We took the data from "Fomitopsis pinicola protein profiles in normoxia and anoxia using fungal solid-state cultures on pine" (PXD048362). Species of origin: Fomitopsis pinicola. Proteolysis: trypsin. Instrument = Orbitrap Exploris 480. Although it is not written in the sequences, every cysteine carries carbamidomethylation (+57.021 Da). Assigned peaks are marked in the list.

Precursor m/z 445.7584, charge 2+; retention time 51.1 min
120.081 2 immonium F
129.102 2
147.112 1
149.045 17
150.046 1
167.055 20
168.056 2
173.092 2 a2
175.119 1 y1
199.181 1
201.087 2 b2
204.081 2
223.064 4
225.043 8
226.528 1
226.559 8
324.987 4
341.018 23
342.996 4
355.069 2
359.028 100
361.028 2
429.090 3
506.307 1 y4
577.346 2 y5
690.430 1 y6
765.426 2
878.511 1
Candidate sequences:
1. AELAFIAR (confidence 90%)
Modified residues: none | Molecular formula: C41H67N11O11 | Precursor mass error: +0.1 ppm | Share of listed intensity explained: 5% | Bond coverage: 4 of 7 | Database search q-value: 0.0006 | Protein: Protein farnesyltransferase/geranylgeranyltransferase type-1 subunit alpha (FOMPIDRAFT_1029409, S8FV12) | Precursor neutral mass: 889.502 Da